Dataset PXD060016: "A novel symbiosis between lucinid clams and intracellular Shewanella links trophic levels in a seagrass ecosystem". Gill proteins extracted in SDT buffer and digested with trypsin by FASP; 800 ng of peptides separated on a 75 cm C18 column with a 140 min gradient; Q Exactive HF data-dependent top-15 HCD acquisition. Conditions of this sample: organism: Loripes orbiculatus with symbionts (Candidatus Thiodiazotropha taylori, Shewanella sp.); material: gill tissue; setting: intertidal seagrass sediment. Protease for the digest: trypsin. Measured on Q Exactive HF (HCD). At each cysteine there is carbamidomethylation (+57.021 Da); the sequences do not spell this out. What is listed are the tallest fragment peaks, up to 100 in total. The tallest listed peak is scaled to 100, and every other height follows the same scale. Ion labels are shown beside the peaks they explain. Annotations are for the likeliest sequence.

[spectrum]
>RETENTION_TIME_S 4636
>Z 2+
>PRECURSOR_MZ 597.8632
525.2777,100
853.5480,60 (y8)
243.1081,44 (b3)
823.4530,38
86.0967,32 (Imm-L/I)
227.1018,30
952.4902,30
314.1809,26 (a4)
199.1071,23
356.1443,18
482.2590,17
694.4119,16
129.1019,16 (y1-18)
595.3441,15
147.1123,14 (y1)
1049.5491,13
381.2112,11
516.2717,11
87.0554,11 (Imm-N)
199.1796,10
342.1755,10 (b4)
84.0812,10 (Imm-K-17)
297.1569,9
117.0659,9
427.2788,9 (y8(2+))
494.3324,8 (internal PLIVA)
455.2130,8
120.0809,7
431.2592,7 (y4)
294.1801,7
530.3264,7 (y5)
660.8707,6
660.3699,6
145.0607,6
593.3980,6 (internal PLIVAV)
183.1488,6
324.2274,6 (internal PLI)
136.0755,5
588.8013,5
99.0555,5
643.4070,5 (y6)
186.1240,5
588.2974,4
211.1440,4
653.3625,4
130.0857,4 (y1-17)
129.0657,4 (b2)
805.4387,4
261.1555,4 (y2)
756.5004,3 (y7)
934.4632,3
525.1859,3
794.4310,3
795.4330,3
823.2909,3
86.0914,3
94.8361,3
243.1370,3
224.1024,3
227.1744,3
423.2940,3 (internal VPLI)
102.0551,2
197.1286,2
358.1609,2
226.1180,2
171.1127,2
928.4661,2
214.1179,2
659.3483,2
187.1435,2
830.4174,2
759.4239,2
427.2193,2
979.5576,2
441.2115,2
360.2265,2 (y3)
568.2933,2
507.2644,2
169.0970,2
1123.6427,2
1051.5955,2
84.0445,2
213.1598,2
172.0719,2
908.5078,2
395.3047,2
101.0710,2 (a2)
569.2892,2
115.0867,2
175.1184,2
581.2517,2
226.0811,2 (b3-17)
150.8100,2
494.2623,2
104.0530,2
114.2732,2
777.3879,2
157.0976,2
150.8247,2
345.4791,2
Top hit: AGNVPLIVAVNK [secure, 99%]
Elemental formula: C54H95N15O15 | Mass error: -1.1 ppm | Intensity explained: 35% | Bonds covered: 10 of 11 | From protein: Translation initiation factor IF-2 (infB, A0AAE4PWI7) | Neutral mass: 1193.712 Da | Order taken from the database: A1-G2